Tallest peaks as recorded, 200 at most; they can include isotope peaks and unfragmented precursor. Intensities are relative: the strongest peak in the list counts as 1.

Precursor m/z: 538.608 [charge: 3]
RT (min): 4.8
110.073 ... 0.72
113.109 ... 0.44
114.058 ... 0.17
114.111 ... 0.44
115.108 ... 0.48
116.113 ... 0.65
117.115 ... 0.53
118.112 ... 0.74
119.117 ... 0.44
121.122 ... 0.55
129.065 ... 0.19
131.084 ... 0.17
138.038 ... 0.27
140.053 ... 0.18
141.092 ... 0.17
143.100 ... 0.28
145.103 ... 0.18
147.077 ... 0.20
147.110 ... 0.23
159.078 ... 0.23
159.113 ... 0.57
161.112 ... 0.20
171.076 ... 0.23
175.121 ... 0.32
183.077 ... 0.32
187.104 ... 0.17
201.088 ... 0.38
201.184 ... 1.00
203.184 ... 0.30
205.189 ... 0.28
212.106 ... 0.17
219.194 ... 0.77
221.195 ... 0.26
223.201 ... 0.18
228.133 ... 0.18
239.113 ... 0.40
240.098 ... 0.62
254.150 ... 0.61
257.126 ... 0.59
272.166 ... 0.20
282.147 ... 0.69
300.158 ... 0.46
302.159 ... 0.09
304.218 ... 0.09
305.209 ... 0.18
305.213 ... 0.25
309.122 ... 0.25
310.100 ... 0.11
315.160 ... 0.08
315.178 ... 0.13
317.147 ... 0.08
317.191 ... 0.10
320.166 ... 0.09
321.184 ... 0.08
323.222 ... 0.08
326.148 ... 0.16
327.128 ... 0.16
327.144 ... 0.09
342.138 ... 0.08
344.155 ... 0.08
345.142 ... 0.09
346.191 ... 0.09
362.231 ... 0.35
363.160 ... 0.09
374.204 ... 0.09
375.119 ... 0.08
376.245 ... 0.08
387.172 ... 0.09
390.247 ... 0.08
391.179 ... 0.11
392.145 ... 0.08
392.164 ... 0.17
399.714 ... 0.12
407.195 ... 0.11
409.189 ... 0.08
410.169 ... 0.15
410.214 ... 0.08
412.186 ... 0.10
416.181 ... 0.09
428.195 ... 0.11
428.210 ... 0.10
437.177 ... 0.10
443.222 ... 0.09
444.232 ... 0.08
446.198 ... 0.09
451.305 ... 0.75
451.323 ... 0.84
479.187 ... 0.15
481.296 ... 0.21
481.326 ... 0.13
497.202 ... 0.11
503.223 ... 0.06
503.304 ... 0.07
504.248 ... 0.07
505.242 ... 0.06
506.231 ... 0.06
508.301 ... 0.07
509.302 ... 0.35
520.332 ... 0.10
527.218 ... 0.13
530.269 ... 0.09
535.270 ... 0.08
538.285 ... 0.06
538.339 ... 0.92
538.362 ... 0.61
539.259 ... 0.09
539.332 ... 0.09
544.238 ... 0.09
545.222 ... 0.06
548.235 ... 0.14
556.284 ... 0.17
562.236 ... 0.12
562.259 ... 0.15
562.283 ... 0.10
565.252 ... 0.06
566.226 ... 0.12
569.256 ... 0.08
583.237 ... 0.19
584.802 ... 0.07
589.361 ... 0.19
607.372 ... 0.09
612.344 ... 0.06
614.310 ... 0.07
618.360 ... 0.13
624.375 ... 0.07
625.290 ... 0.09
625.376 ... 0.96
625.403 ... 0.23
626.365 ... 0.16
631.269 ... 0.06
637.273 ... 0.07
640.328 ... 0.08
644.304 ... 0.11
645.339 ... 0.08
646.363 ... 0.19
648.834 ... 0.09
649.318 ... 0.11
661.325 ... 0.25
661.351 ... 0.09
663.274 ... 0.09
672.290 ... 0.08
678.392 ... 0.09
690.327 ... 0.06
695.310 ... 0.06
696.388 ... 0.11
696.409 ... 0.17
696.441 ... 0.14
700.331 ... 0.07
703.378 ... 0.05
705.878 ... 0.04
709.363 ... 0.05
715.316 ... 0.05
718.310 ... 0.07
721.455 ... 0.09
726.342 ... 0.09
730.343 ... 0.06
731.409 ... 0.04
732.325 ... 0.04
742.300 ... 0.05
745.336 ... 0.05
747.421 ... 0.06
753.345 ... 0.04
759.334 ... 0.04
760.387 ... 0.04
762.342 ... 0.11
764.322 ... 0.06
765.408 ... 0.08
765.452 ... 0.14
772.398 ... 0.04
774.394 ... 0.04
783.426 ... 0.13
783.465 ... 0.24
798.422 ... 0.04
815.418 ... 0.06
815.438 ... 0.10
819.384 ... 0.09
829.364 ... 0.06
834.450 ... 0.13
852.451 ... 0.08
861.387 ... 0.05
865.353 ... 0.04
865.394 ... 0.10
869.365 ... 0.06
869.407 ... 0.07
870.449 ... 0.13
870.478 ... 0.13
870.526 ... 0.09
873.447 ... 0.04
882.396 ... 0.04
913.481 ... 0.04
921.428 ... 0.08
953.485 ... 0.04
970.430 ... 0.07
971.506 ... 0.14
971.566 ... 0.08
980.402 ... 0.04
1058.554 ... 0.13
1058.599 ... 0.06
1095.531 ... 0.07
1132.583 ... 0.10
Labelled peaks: 451.32 is y1 +K(+304.21), 625.38 is y3 +SS, 696.41 is y4 +A, 783.47 is y5 +S, 870.48 is y6 +S, 971.51 is y7 +T, 1058.55 is y8 +S, 201.09 is b2 +(+42.01)-AS, 300.16 is b3 +V, 428.21 is b4 +Q, 520.33 is y2-H2O, 607.37 is y3-H2O, 678.39 is y4-H2O, 765.45 is y5-H2O, 852.45 is y6-H2O, 584.80 is y9-H2O^2, 648.83 is y10-H2O^2, 649.32 is y10-NH3^2, 183.08 is b2-H2O, 282.15 is b3-H2O, 625.29 is b6-H2O, 726.34 is b7-H2O, 344.16 is internal-QQS, 443.22 is internal-SVQQ, 305.21 is whole tag, 113.11 is reporter ion, 114.11 is reporter ion, 115.11 is reporter ion, 116.11 is reporter ion, 117.12 is reporter ion, 118.11 is reporter ion, 119.12 is reporter ion, 121.12 is reporter ion
Putative IDs:
1) (+42.01)-ASVQQSTSSASSK(+304.21), 99%
Elemental formula: C58[13C]7H112N19[15N]O27 | Matched intensity: 29% | Bond coverage: 10 of 12 | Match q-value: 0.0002 | Taxon: Arachis hypogaea | Neutral mass: 1612.802 Da | Residues the ladder does not order: A1-S2

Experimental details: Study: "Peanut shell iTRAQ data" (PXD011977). The specimen is from Arachis hypogaea. The proteins underwent trypsin digestion. Spectra were acquired on TripleTOF 5600.